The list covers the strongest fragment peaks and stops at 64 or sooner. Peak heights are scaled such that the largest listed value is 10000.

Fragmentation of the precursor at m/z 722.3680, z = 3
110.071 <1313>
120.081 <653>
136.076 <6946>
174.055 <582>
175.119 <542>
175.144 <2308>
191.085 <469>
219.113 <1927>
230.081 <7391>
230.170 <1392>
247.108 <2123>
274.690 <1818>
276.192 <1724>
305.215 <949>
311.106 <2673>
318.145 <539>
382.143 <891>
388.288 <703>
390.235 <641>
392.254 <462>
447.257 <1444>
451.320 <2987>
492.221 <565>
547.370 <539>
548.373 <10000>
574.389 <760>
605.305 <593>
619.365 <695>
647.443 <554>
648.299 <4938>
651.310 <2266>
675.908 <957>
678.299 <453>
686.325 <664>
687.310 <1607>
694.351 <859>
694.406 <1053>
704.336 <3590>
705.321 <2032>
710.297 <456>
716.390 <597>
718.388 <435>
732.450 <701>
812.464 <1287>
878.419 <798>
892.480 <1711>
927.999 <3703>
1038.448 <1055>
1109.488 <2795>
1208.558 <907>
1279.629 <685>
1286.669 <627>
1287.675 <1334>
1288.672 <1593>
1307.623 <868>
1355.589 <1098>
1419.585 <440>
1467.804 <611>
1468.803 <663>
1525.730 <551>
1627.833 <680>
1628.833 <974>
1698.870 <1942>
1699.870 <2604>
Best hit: YM[+15.9949]AC[+57.0215]C[+57.0215]LLYRGDVVPK[+304.2071]
Assignment confidence: 99%
Lower-ranked matches: none
PTMs: oxidation on M2, carbamidomethylation on C4, carbamidomethylation on C5 and a TMTpro tag on K15
Theoretical neutral mass: 2164.0804 Da
Error: +0.8 ppm
Observed mass: 2164.082 Da
Order taken from the database: Y1-M2, Y8-D11
Annotated peaks: imm(Y) at 136.076, b2-64 at 247.108, y2^2 at 274.690, tag ion at 305.215, b2 at 311.106, b3-64 at 318.145, b3 at 382.143, y1 at 451.320, int. YRGD at 492.221, y2 at 548.373, y8^2 at 619.365, y3 at 647.443, y9^2 at 675.908, b11^2 at 710.297, y10^2 at 732.450, y11^2 at 812.464, y12^2 at 892.480, y13^2 at 927.999, b11-64 at 1355.589, b11 at 1419.585

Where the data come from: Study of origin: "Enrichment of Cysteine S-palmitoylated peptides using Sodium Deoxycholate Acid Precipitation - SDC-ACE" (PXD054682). Species in the dataset: Acyrthosiphon pisum and Mus musculus. Experimental condition: material: tissue membrane protein fraction (pooled TMT mix of six tissues); tmt channels: kidney, heart, brain, liver, brown adipose tissue, white adipose tissue (2 replicates each), tissue mixture; extract: SDC-ACE enriched de-palmitoylated peptides; method: TMTpro labelling, high pH RP fractionation, Orbitrap Exploris 480, HCD; fraction: high pH fraction 05. Digestion: trypsin. Fragmented using HCD.